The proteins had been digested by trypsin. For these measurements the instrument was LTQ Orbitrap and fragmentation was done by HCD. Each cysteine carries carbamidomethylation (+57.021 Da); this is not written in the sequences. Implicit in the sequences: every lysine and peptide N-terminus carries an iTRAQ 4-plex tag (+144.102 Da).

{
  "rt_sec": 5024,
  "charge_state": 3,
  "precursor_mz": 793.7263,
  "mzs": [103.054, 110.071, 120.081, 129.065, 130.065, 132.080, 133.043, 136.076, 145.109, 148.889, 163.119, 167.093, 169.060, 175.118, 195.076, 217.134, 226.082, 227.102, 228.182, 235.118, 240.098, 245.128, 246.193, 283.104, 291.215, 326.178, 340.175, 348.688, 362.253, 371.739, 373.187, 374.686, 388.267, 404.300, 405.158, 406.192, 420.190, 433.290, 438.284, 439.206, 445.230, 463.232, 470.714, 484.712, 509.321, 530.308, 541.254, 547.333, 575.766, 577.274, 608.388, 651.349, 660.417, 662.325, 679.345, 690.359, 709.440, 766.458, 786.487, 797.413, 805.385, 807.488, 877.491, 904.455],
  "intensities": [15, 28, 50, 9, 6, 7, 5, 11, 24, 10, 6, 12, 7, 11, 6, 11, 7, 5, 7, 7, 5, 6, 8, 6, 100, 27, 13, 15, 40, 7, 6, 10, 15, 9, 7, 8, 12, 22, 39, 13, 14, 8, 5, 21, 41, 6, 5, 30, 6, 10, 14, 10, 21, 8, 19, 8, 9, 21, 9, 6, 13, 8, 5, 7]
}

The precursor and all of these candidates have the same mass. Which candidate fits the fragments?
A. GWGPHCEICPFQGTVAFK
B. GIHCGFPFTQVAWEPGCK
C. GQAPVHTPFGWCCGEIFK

Answer: A
Count the b and y ions that match: 12 for A, 1 for B and 2 for C.

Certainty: high
Matched peaks:
291.22  y1
438.28  y2
509.32  y3
608.39  y4
709.44  y5
766.46  y6
445.23  b3
679.35  b5
340.18  b5++
420.19  b6++
484.71  b7++
541.25  b8++
877.49  y7-NH3
651.35  a5
217.13  int PF-CO
235.12  int PH
245.13  int PF
373.19  int PFQ
405.16  int CPF
110.07  imm H
120.08  imm F
133.04  imm C(cam)
145.11  tag ion